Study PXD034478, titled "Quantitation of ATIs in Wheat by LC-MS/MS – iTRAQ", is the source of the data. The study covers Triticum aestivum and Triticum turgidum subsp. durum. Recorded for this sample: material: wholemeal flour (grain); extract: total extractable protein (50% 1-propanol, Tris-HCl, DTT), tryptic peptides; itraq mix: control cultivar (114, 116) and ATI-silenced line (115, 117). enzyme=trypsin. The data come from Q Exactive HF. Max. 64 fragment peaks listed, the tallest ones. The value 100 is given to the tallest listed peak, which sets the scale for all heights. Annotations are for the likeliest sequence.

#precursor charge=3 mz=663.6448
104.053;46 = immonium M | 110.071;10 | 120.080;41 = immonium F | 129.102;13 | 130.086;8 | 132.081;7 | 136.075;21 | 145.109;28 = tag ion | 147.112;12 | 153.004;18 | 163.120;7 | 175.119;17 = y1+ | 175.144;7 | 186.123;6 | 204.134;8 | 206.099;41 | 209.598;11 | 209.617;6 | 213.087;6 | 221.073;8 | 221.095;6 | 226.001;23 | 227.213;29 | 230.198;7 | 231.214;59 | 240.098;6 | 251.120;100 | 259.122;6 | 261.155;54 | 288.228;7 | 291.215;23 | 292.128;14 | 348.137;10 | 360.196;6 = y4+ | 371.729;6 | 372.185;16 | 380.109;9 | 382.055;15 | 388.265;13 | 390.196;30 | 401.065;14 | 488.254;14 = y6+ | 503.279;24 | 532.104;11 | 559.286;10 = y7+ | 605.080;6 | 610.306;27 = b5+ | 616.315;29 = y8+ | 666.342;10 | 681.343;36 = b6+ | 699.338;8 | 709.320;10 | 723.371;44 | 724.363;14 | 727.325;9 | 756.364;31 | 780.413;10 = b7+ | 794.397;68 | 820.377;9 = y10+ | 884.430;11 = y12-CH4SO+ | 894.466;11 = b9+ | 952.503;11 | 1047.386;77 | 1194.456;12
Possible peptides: {"[+144.1021]-GFGFGAVGGM[+15.9949]GAGM[+15.9949]GAGAAGGR": 0.90}
Modified residues: an iTRAQ 4-plex tag on the N-terminus, oxidation on M10 and oxidation on M14 | Chemical formula: C80[13C]3H129N26[15N]O26S2 | Mass error: +0.6 ppm | Bond coverage: 10 of 21 | Neutral mass: 1987.913 Da